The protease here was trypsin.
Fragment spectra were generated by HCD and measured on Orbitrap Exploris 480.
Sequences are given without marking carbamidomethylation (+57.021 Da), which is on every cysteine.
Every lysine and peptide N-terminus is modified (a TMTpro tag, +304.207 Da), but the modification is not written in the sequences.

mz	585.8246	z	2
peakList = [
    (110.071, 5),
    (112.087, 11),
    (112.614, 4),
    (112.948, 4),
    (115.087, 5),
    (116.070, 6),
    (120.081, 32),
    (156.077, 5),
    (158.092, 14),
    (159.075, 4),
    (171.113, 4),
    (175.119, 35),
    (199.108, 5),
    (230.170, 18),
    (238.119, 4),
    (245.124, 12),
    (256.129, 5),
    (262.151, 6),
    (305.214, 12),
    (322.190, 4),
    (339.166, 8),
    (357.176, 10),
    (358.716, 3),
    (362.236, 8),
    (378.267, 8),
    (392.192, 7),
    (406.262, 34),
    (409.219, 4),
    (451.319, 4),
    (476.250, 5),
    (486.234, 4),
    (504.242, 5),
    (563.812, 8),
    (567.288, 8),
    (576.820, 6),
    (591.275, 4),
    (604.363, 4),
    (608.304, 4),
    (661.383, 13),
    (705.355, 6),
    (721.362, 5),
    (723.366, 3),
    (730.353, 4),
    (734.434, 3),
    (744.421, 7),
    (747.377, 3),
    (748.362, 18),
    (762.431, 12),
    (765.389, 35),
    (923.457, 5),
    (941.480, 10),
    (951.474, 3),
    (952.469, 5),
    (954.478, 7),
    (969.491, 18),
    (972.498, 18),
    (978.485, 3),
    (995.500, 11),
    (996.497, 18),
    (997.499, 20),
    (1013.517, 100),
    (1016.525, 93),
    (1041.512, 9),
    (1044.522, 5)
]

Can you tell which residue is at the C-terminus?
R, arginine.

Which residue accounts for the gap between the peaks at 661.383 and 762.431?
The step is 101.048; threonine (T) has residue mass 101.048 and matches it.

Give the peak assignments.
[(175.119, "y1 +R"), (262.151, "y2 +S"), (409.219, "y3 +F"), (567.288, "y5 +GT"), (765.389, "y7 +PT"), (406.262, "b1 +T"), (604.363, "b3 +PT"), (661.383, "b4 +G"), (762.431, "b5 +T"), (158.092, "y1-NH3"), (245.124, "y2-NH3"), (392.192, "y3-NH3"), (747.377, "y7-H2O"), (748.362, "y7-NH3"), (744.421, "b5-H2O"), (378.267, "a1"), (734.434, "a5"), (576.820, "precursor-H2O 2+"), (238.119, "int(PTG-H2O)"), (256.129, "int(PTG)"), (357.176, "int(PTGT)"), (504.242, "int(PTGTF)"), (591.275, "int(PTGTFS)"), (112.087, "immonium R-NH3"), (120.081, "immonium F"), (305.214, "tag ion")]

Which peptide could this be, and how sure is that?
TPTGTFSR
Assignment confidence: very strong